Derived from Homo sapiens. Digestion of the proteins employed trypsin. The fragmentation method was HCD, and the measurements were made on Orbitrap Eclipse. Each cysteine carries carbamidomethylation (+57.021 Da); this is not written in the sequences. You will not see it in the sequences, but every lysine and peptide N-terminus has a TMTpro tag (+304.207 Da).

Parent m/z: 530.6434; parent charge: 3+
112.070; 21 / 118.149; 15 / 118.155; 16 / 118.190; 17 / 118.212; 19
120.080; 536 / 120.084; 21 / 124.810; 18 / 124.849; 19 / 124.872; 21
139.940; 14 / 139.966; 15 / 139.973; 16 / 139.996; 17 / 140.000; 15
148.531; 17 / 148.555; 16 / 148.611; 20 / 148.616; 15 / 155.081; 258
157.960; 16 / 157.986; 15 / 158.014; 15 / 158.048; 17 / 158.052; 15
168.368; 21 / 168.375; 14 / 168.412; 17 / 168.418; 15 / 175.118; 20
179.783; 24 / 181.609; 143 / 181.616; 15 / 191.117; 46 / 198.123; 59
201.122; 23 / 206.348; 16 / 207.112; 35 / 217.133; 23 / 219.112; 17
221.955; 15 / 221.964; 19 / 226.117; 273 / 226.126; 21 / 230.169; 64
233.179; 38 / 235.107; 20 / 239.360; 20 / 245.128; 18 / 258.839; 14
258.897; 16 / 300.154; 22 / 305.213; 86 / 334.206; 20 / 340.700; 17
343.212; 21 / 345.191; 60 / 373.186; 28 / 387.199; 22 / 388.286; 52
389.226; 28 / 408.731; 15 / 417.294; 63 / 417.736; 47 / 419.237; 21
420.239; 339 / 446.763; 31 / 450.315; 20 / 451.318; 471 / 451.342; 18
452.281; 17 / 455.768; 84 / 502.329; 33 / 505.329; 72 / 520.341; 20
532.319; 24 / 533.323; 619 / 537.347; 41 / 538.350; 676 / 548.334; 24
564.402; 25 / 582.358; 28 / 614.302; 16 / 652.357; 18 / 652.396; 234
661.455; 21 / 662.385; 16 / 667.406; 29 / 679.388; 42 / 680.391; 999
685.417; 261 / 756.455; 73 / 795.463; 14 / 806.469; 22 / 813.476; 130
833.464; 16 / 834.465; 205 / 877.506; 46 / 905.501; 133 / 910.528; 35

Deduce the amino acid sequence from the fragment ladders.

With a charge of 3+, the precursor at m/z 530.6434 amounts to 1588.908 Da as a neutral molecule.

y ions in order from the C-terminus, measured from water plus a proton (19.018):
y1 451.318: +432.300 = K(+304.21)
y2 538.350: +87.032 = S
y3 685.417: +147.067 = F
y4 756.455: +71.038 = A
y5 813.476: +57.021 = G
y6 910.528: +97.052 = P
What is left from the last y ion to MH+: 679.39 = an unassigned stretch

b ladder (N-terminus first), start = proton (1.007):
b1 420.239: +419.232 = D with the terminal +304.21
b2 533.323: +113.084 = L/I
b3 680.391: +147.068 = F
b5 834.465: +154.074 = maybe G + P; order not shown
b6 905.501: +71.036 = A
What is left from the last b ion to MH+ less water: 666.40 = an unassigned stretch

We match the spectrum to DLFPGAFSK, calculated mass 1588.911 Da. Caveat: nothing in these steps tells L from I.

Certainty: 0.99
Interpreted peaks: 120.08 (imm F), 155.08 (int. PG), 191.12 (int. AF-CO), 207.11 (int. FS-CO), 217.13 (int. FP-CO), 219.11 (int. AF), 226.12 (int. PGA), 235.11 (int. FS), 245.13 (int. FP), 305.21 (cleaved tag), 334.21 (y3-H2O++), 343.21 (y3++), 373.19 (int. FPGA), 420.24 (b1+), 446.76 (y6-H2O++), 451.32 (y1+), 455.77 (y6++), 505.33 (a2+), 520.34 (y2-H2O+), 533.32 (b2+), 538.35 (y2+), 652.40 (a3+), 662.39 (b3-H2O+), 667.41 (y3-H2O+), 680.39 (b3+), 685.42 (y3+), 756.46 (y4+), 795.46 (y5-H2O+), 806.47 (a5+), 813.48 (y5+), 834.47 (b5+), 877.51 (a6+), 905.50 (b6+), 910.53 (y6+)